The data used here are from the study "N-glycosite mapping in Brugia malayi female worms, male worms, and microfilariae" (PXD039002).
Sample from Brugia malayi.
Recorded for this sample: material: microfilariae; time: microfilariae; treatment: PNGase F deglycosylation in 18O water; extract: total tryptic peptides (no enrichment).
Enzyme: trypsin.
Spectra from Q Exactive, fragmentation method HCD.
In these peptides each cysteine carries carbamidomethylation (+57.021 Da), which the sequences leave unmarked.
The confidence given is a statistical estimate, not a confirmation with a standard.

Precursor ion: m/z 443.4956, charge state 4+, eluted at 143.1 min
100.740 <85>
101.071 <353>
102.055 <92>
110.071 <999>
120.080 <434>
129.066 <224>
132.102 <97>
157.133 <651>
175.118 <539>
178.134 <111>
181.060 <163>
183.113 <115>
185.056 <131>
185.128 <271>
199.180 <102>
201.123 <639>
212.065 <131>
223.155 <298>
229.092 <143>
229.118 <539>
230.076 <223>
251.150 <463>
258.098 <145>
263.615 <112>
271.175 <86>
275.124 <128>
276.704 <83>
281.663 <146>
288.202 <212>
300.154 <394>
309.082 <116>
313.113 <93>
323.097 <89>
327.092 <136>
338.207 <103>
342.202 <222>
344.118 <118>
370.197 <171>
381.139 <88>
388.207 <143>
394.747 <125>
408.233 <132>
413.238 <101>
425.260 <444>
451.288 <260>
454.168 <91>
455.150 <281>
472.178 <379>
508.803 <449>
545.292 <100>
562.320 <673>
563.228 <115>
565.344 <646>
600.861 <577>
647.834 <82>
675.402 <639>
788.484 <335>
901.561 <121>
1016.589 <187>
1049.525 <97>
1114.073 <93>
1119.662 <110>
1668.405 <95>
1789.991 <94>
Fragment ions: [(175.12, "y1 +R"), (288.20, "y2 +I"), (425.26, "y3 +H"), (562.32, "y4 +H"), (281.66, "y4²⁺"), (675.40, "y5 +L"), (338.21, "y5²⁺"), (788.48, "y6 +I"), (394.75, "y6²⁺"), (451.29, "y7²⁺ +L"), (1016.59, "y8 +D"), (508.80, "y8²⁺"), (565.34, "y9²⁺ +I"), (600.86, "y10²⁺ +A"), (129.07, "b2 +GA"), (472.18, "b5 +DNN"), (271.18, "y2-NH3"), (408.23, "y3-NH3"), (545.29, "y4-NH3"), (454.17, "b5-H2O"), (455.15, "b5-NH3"), (101.07, "a2"), (157.13, "int. AI-CO"), (185.13, "int. AI"), (201.12, "int. ID-CO"), (223.16, "int. LH-CO"), (229.09, "int. NN"), (229.12, "int. ID"), (230.08, "int. DN"), (251.15, "int. LH"), (275.12, "int. HH"), (300.15, "int. AID"), (342.20, "int. IDL"), (344.12, "int. DNN"), (388.21, "int. LHH"), (413.24, "int. AIDL"), (110.07, "Imm-H")]
Proposed sequence: GADNNVAIDLILHHIR [very strong, 99%]
PTMs: none
Theoretical neutral mass: 1769.9537 Da
Precursor error: -0.2 ppm
Protein match: Uridine kinase (Bm1677, A0A0K0J2G2)
Location: 204-219
Organism: Brugia malayi
Order not fixed by the main ion series: G1-A2, D3-N5